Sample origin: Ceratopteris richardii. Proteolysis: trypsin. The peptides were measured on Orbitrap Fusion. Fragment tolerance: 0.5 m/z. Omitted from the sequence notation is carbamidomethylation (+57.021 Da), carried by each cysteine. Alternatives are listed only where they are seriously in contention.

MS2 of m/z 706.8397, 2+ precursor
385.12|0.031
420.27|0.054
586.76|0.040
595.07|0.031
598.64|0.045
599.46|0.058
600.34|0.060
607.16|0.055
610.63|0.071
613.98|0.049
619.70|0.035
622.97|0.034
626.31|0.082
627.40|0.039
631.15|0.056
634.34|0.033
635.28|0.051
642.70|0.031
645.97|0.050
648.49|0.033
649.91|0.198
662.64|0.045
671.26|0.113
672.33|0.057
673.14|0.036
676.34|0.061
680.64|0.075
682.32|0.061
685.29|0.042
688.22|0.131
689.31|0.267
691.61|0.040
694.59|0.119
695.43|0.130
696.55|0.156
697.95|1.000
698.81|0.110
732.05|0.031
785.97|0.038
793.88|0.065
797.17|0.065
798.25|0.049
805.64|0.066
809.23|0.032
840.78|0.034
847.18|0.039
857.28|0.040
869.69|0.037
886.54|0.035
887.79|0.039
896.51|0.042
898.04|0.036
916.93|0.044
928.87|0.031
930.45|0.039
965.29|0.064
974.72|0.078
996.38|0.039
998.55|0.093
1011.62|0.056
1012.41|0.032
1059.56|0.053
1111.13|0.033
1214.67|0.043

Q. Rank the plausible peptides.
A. QAAMDSLFESVSK
Probability correct: 0.99

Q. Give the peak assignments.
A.
b4-NH3 385.12
y4 420.27
a7 689.31
y6 696.55
precursor-H2O^2 697.95
y8 896.51
y9 1011.62

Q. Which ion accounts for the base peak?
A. m/z 697.95 is due to precursor-H2O^2, that is, the whole peptide after loss of water.

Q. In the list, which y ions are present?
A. y4, y6, y8 and y9.